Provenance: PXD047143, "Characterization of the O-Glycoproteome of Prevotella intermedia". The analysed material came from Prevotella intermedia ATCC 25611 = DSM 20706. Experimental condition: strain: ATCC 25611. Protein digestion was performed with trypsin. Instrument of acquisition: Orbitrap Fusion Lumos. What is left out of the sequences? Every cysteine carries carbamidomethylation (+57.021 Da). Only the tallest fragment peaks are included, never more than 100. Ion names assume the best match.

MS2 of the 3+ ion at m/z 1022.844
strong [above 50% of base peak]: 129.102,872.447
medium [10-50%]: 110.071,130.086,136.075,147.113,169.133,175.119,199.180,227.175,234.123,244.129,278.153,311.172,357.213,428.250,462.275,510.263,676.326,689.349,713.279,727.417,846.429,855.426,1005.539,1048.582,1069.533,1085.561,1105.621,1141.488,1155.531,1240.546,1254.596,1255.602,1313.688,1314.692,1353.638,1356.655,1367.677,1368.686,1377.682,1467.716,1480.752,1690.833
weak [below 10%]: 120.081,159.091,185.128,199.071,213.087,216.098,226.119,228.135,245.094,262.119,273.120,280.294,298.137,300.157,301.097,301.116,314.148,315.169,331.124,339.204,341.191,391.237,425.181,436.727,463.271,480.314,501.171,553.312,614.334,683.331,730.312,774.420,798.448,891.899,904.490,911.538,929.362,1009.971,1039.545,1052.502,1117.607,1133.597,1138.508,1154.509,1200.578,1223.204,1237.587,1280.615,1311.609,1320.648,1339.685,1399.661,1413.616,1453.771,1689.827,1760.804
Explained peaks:
imm H: 110.071
y1-18: 129.102
y1-17: 130.086
y1: 147.113
imm W: 159.091
b2-18: 226.119
b2: 244.129
y2: 278.153
internal DLA: 300.157
b3-18: 339.204
b3: 357.213
y3: 391.237
b4: 428.250
y4: 462.275
b10(2+): 553.312
b5: 614.334
y12(2+): 689.349
b6: 727.417
b7: 798.448
y8: 904.490
b8: 911.538
y9: 1005.539
y19(2+): 1009.971
b9: 1048.582
b10: 1105.621
y10: 1133.597
b23-18(2+): 1237.587
y12-64: 1313.688
y12-64+i: 1314.692
y12: 1377.682
b16: 1689.827
b16+i: 1690.833
Interpretation: KDLAWIALHGPMGSPDPM(ox)QTNQSIAIMK
Probability: 99%
Chemical formula: C134H216N36O40S3 | Calculated mass: 3065.5137 Da | Explained intensity: 32% | Bonds covered: 17 of 27 | Measured neutral mass: 3065.510 Da